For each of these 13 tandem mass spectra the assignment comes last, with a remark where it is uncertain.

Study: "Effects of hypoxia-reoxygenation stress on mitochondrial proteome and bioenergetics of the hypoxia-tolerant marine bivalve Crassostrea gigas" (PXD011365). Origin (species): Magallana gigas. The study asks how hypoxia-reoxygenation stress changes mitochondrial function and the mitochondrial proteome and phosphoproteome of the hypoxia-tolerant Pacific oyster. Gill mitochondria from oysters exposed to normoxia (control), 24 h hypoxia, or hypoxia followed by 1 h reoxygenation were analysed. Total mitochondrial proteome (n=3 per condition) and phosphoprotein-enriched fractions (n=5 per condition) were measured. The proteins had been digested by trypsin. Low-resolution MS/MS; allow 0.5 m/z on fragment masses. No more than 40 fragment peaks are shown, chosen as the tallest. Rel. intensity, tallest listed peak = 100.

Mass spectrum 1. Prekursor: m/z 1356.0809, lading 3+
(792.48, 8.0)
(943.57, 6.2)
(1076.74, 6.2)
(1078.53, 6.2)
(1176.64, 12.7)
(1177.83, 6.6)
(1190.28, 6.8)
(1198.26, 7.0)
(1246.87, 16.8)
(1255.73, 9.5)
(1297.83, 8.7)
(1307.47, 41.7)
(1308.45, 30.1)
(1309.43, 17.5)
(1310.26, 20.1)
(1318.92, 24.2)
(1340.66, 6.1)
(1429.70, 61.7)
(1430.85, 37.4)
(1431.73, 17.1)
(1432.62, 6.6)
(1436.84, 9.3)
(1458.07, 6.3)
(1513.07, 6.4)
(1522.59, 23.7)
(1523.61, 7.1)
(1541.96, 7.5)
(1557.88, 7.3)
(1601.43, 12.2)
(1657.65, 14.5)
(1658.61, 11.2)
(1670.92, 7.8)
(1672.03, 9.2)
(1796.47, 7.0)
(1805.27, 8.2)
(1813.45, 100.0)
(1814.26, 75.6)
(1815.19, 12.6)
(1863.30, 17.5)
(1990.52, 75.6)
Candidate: QVNVPTIN[Deamidated]GVFGILPQHVPTLAVLQPGVVSVVVNDSETK
Assignment confidence: moderate
Not ruled out: none
Ion assignments:
* 792.48 = y7
* 1076.74 = y21^2
* 1176.64 = y11
* 1177.83 = y11 iso1
* 1307.47 = y25^2
* 1310.26 = b25-H2O^2
* 1340.66 = b13
* 1429.70 = y14
* 1430.85 = y14 iso1
* 1436.84 = b14-NH3 or b28-H2O^2
* 1522.59 = y29^2
* 1557.88 = y15
* 1657.65 = y32^2
* 1670.92 = y16
* 1672.03 = y16 iso1
* 1813.45 = y35^2
* 1863.30 = y36^2

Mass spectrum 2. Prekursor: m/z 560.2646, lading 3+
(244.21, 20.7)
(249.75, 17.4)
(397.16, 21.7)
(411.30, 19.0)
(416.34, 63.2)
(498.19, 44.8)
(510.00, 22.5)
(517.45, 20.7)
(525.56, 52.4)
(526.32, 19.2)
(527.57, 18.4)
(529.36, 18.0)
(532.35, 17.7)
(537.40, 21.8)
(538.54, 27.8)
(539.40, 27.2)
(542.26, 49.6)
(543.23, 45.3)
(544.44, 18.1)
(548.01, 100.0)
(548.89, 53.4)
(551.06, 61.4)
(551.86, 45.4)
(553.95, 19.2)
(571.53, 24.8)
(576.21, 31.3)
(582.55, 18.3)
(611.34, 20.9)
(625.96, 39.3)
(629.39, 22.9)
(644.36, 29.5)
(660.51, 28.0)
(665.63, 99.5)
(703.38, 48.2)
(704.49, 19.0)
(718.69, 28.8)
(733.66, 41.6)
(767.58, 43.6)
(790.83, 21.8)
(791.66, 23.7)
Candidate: EIDASIYNEN[Deamidated]GIDPK
Assignment confidence: strong
Not ruled out: none
Modified residues: deamidation on N10
Molecular formula: C72H111N17O29
Precursor error: -0.8 ppm
Matched intensity: 26%
Backbone bonds with an ion: 7 of 14
Residues the ladder does not order: E1-A4, N8-E9, G11-D13, P14-K15
Ion assignments:
* 244.21 = y2
* 397.16 = b7^2
* 498.19 = b5-H2O
* 525.56 = y9^2
* 529.36 = y5
* 576.21 = b10^2
* 582.55 = y10^2
* 611.34 = b6-H2O
* 625.96 = y11^2
* 629.39 = b6
* 644.36 = y6
* 718.69 = y13^2 or b13^2

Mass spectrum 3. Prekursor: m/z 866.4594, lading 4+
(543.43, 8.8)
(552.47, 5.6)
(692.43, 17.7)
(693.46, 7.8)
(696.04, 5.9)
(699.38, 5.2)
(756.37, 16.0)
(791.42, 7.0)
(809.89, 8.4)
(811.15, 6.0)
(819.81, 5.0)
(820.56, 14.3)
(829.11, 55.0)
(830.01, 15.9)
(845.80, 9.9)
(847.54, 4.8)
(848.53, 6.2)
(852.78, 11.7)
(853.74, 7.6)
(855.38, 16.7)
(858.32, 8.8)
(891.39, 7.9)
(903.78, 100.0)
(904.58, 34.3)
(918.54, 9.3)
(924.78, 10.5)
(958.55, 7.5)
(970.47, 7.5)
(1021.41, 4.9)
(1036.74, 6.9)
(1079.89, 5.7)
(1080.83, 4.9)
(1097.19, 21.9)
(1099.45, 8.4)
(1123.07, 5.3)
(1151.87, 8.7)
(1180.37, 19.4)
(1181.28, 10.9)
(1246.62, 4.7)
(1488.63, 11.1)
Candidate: KVEVTQINAAKPEGQVIPPASSGGPNTVTSTEVR via the M+1 peak
Assignment confidence: very weak
Not ruled out: KVEVTQIN[Deamidated]AAKPEGQVIPPASSGGPNTVTSTEVR - very weak; KVEVTQINAAKPEGQ[Deamidated]VIPPASSGGPNTVTSTEVR - very weak; KVEVTQ[Deamidated]INAAKPEGQVIPPASSGGPNTVTSTEVR - very weak
Ion assignments (top candidate):
* 552.47 = y10^2
* 692.43 = y6
* 693.46 = y6 iso1
* 791.42 = y7
* 829.11 = y17^2
* 891.39 = b27^3
* 903.78 = b17^2
* 1079.89 = b21^2
* 1123.07 = b22^2
* 1151.87 = b23^2
* 1180.37 = b24^2

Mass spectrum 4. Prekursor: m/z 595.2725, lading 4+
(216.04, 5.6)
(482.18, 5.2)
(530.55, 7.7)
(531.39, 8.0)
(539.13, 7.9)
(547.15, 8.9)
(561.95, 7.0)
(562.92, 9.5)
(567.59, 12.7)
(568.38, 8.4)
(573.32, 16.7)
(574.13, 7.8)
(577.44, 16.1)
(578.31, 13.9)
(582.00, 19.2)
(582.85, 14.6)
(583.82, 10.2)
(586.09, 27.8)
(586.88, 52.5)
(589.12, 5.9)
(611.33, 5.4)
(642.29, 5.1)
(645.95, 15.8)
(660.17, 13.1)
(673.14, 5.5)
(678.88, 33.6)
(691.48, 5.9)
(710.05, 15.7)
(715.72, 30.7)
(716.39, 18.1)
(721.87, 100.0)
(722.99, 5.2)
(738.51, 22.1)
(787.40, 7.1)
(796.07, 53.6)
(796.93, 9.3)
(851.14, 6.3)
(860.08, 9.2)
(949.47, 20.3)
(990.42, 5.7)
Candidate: SQESDIQN[Deamidated]GQQTEQREEDKK
Assignment confidence: strong
Not ruled out: none
Modified residues: deamidation on N8
Molecular formula: C93H152N30O43
Precursor error: -0.9 ppm
Matched intensity: 48%
Backbone bonds with an ion: 9 of 19
Residues the ladder does not order: S1-Q2, S4-D5, T12-K20
Ion assignments:
* 216.04 = b2
* 531.39 = y8^2 or y13^3
* 547.15 = b5
* 582.00 = y9^2
* 611.33 = y15^3
* 642.29 = b6-H2O
* 645.95 = y10^2
* 660.17 = b6
* 678.88 = y17^3
* 710.05 = y11^2
* 721.87 = y18^3
* 738.51 = y12^2
* 796.07 = y13^2
* 860.08 = y14^2

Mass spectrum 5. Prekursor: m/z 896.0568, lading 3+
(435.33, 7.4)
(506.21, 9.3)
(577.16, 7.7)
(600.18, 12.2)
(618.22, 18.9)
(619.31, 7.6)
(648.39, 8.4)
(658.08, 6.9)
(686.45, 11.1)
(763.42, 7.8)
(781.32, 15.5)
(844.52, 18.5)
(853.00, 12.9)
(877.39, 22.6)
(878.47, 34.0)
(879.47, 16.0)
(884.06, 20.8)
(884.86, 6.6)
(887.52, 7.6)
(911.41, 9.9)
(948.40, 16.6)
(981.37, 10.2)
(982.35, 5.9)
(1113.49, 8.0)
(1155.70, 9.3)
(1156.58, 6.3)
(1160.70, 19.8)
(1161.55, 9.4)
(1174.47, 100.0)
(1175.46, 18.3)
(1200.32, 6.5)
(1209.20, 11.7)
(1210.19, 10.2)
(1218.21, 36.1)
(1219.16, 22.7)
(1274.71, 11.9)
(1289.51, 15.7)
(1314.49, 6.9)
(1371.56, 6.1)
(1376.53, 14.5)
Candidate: HLDGGKEEDQFDNSSDYEAGDKTK via the M+1 peak
Assignment confidence: strong
Not ruled out: none
Modified residues: none
Molecular formula: C111H165N31O47
Matched intensity: 29%
Backbone bonds with an ion: 9 of 23
Residues the ladder does not order: G4-D9, Q10-D12, S15-D16, Y17-D21, K22-K24
Ion assignments:
* 658.08 = y12^2
* 686.45 = b12^2
* 853.00 = y15^2
* 911.41 = y8
* 981.37 = b9
* 982.35 = b9 iso1
* 1113.49 = y10
* 1155.70 = b21^2
* 1160.70 = y21^2
* 1200.32 = y11
* 1209.20 = y22-H2O^2
* 1218.21 = y22^2
* 1274.71 = y23^2
* 1314.49 = y12
* 1371.56 = b12

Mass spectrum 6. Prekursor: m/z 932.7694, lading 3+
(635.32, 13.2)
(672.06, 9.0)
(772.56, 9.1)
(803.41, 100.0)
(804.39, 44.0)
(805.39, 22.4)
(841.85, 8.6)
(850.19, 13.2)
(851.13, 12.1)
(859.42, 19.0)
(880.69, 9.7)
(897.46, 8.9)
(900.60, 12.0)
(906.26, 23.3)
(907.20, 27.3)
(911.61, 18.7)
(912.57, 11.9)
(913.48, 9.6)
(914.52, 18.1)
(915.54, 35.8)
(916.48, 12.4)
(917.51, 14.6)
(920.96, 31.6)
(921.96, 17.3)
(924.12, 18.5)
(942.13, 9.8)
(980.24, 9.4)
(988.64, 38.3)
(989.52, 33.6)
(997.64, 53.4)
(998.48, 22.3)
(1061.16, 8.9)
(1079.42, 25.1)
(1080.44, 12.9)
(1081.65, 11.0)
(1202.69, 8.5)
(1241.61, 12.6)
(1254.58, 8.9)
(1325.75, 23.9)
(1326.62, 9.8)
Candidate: AYHEQLTVADITNSC[Propionamide]FEPANQM[Oxidation]VK
Assignment confidence: weak
Not ruled out: none
Ion assignments:
* 635.32 = y5
* 672.06 = b12^2
* 772.56 = b14^2
* 803.41 = y7
* 804.39 = y7 iso1
* 859.42 = b15^2
* 914.52 = y8-H2O or a8
* 924.12 = b16-H2O^2
* 988.64 = b17-H2O^2
* 997.64 = b17^2
* 1079.42 = y9
* 1080.44 = y9 iso1
* 1202.69 = b21^2
* 1241.61 = b11
* 1325.75 = b23^2

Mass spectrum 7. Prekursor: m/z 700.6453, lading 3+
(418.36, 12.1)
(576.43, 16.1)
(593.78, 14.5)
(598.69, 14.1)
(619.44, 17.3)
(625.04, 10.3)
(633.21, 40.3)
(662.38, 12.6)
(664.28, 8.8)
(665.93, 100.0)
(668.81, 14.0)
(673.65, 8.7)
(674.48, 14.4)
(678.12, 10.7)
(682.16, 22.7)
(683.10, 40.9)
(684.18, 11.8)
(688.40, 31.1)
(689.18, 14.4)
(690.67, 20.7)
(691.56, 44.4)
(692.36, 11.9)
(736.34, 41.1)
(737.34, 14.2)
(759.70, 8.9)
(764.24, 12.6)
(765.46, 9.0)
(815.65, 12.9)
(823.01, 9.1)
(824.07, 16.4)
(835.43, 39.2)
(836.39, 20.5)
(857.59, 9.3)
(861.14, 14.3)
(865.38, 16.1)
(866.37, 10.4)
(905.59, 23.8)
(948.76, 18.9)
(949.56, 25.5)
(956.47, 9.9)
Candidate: EKNNN[Deamidated]YSADDIVC[Carbamidomethyl]QETAK
Assignment confidence: very weak
Not ruled out: EKN[Deamidated]NNYSADDIVC[Carbamidomethyl]QETAK - very weak; EKNN[Deamidated]NYSADDIVC[Carbamidomethyl]QETAK - very weak
From protein: Mitochondria-eating protein C-terminal domain-containing protein (A0A8W8KSA7)
Taxon: Magallana gigas
Ion assignments (top candidate):
* 576.43 = y5
* 633.21 = b11^2
* 668.81 = y12^2
* 683.10 = b12^2
* 736.34 = y6
* 737.34 = y6 iso1
* 764.24 = b6
* 835.43 = y7
* 836.39 = y7 iso1

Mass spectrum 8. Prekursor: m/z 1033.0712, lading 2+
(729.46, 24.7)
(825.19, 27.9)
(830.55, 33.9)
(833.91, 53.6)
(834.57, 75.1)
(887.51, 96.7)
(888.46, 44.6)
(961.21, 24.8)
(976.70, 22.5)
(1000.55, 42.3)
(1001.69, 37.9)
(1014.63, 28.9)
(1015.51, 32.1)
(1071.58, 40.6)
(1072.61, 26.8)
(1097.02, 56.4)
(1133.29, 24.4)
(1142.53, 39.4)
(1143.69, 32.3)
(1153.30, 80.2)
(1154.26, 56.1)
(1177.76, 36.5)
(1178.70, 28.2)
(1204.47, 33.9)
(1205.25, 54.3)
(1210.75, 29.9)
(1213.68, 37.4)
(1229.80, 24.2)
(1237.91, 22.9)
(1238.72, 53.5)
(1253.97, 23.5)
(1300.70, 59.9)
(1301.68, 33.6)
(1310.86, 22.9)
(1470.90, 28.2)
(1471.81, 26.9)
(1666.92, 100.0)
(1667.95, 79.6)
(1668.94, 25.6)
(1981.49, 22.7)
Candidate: NLGLPVGLSAAALGTMYFLR via the M+1 peak
Assignment confidence: very strong
Not ruled out: none
Modified residues: none
Molecular formula: C95H154N24O25S
Matched intensity: 56%
Backbone bonds with an ion: 10 of 19
Residues the ladder does not order: N1-L4, P5-V6, G7-L8, M16-R20
Ion assignments:
* 729.46 = y5
* 825.19 = y16-H2O^2
* 830.55 = y6
* 833.91 = y16^2
* 887.51 = y7
* 888.46 = y7 iso1
* 976.70 = b11-NH3
* 1000.55 = y8
* 1071.58 = y9
* 1072.61 = y9 iso1
* 1142.53 = y10
* 1143.69 = y10 iso1
* 1177.76 = b13
* 1178.70 = b13 iso1
* 1213.68 = y11
* 1300.70 = y12
* 1301.68 = y12 iso1
* 1470.90 = y14
* 1471.81 = y14 iso1
* 1666.92 = y16
* 1667.95 = y16 iso1

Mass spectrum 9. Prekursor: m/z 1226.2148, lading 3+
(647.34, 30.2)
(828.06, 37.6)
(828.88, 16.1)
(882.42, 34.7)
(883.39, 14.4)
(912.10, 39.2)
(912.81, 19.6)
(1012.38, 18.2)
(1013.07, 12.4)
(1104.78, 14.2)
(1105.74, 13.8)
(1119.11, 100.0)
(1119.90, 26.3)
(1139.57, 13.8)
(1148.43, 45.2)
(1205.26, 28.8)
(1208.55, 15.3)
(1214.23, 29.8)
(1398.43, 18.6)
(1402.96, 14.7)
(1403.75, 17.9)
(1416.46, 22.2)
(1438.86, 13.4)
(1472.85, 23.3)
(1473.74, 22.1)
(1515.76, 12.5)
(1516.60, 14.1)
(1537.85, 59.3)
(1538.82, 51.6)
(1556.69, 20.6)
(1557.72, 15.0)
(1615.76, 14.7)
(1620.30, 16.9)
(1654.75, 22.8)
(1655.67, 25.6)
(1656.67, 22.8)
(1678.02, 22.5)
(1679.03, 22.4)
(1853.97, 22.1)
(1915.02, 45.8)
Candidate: SFSPAIENFQQMSKEEPAPEEC[Carbamidomethyl]DMFVSINGEK via the M+1 peak
Assignment confidence: very weak
Not ruled out: SFSPAIENFQQ[Deamidated]MSKEEPAPEEC[Carbamidomethyl]DMFVSINGEK - very weak; SFSPAIEN[Deamidated]FQQMSKEEPAPEEC[Carbamidomethyl]DMFVSINGEK - very weak; SFSPAIENFQ[Deamidated]QMSKEEPAPEEC[Carbamidomethyl]DMFVSINGEK - very weak
Ion assignments (top candidate):
* 647.34 = y6
* 828.06 = y14^2
* 912.10 = y16^2
* 1119.11 = y29^3
* 1139.57 = y10
* 1148.43 = y20^2
* 1205.26 = y21-H2O^2
* 1214.23 = y21^2
* 1472.85 = y25^2
* 1620.30 = y28-H2O^2
* 1654.75 = y14
* 1655.67 = y14 iso1
* 1678.02 = y29^2
* 1853.97 = b16

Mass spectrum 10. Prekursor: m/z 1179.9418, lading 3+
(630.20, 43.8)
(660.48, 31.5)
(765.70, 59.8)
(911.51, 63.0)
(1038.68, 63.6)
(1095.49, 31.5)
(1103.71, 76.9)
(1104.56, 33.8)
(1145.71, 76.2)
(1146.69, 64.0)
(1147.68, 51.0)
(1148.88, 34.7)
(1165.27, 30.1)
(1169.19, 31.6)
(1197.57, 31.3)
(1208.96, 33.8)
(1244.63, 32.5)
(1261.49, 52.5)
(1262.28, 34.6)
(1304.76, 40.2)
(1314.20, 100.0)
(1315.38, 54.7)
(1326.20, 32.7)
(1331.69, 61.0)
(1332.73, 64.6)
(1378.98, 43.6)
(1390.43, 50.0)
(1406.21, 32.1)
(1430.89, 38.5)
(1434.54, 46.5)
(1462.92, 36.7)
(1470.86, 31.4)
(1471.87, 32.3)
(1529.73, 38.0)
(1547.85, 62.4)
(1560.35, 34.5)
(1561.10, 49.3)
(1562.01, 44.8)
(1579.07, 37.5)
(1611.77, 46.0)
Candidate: not identified

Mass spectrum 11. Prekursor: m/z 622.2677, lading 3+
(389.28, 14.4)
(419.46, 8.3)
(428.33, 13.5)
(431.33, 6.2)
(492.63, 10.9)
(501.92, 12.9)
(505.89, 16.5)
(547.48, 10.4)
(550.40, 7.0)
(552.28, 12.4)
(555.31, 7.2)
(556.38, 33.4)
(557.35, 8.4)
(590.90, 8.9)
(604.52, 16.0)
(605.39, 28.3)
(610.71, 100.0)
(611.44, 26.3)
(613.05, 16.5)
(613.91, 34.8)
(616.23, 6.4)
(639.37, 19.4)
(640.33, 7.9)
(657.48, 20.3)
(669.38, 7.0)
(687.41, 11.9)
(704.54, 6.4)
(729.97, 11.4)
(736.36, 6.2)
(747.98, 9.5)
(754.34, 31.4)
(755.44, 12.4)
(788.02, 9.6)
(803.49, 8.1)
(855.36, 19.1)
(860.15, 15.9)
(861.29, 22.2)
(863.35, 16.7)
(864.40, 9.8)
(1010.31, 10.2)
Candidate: not identified

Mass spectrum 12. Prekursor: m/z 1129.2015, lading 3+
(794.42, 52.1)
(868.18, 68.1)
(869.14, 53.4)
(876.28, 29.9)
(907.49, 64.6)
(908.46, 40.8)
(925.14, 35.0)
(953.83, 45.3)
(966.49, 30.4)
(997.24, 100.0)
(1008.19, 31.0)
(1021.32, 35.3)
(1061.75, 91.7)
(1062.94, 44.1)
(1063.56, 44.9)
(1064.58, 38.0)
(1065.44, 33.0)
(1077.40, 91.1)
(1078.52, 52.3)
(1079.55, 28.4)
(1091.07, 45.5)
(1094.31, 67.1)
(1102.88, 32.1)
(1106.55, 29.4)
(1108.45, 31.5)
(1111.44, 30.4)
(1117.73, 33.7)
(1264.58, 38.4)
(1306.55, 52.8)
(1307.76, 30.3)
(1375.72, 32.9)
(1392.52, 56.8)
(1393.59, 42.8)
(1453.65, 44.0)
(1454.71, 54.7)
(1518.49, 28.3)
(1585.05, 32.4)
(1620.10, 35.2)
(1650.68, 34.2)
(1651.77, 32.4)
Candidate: TTTNDELEDMLESGNPAIFTQGIIM[Oxidation]ETQAAK via the M+1 peak
Assignment confidence: moderate
Not ruled out: TTTN[Deamidated]DELEDMLESGNPAIFTQGIIM[Oxidation]ETQAAK - very weak
Ion assignments (top candidate):
* 794.42 = y7
* 868.18 = y16^2
* 876.28 = a8
* 907.49 = y8
* 908.46 = y8 iso1
* 925.14 = y17^2
* 953.83 = y18^2
* 966.49 = b18^2
* 997.24 = y19^2
* 1061.75 = y20^2
* 1077.40 = y10
* 1078.52 = y10 iso1
* 1306.55 = y12
* 1392.52 = b12
* 1393.59 = b12 iso1
* 1453.65 = y13
* 1518.49 = b14-H2O
* 1620.10 = b30^2
* 1650.68 = b15
* 1651.77 = b15 iso1

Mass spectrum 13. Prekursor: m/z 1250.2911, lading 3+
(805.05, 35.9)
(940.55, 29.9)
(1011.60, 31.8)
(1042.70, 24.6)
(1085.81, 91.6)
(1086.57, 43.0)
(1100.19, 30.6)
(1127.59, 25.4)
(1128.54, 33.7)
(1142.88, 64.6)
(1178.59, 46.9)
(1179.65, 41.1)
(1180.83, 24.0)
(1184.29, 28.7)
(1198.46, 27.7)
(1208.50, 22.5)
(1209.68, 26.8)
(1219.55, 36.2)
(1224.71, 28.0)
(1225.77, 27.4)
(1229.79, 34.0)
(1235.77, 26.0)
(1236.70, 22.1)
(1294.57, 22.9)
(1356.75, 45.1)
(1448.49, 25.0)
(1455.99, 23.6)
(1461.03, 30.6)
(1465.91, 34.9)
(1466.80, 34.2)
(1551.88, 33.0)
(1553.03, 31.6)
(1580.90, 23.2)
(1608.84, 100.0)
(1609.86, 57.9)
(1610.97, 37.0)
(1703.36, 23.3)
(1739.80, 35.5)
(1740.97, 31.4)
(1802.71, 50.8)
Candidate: ELPDEDKIELAVINPAYVMGPVIN[Deamidated]GSM[Oxidation]STSSEVVK
Assignment confidence: weak
Not ruled out: none
Ion assignments:
* 805.05 = y16^2
* 940.55 = b8
* 1085.81 = y21^2
* 1127.59 = y11
* 1142.88 = y22^2
* 1224.71 = y12-H2O
* 1235.77 = b11-H2O
* 1448.49 = b27-H2O^2
* 1465.91 = b13
* 1466.80 = b13 iso1
* 1551.88 = y15
* 1553.03 = y15 iso1
* 1608.84 = y16
* 1609.86 = y16 iso1
* 1739.80 = y17
* 1740.97 = y17 iso1